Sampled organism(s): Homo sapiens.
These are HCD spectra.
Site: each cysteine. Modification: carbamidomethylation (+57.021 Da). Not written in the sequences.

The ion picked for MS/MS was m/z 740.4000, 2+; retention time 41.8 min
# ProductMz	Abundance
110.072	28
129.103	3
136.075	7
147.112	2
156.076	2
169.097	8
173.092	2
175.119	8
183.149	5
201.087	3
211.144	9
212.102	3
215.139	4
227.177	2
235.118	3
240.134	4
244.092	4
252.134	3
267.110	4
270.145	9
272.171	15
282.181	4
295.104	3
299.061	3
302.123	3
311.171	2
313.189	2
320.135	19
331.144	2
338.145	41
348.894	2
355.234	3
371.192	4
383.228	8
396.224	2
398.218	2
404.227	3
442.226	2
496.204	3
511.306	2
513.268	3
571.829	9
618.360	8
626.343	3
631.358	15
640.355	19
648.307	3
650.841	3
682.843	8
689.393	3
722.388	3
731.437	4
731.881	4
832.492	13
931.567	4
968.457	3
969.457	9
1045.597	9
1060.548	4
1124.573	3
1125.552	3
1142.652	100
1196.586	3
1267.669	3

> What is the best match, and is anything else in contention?
#1 AEHPNVTLTISAAR, near certain

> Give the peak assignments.
1142.652 (y11), 338.145 (b3), 110.072 (immonium H), 640.355 (y12^2+), 320.135 (b3-H2O), 631.358 (y12-H2O^2+), 832.492 (y8), 571.829 (y11^2+), 1045.597 (y10), 175.119 (y1), 618.360 (y6), 731.881 (parent-NH3^2+), 731.437 (y7), 215.139 (int. TL), 931.567 (y9), 267.110 (int. EH), 212.102 (int. PN), 648.307 (b6), 404.227 (y4), 201.087 (b2), 235.118 (int. HP), 311.171 (int. PNV), 173.092 (a2)

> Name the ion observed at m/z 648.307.
m/z 648.307 is labelled b6, which refers to the first 6 residues (AEHPNV), charge 1+.

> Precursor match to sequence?
Error +0.9 ppm vs. calculated m/z 740.3993.

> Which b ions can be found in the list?
b2, b3 and b6.

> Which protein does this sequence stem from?
DNA dC->dU-editing enzyme APOBEC-3D (APOBEC3D, Q96AK3), residues 121 to 134; the same sequence is also encoded elsewhere (other genes: 1).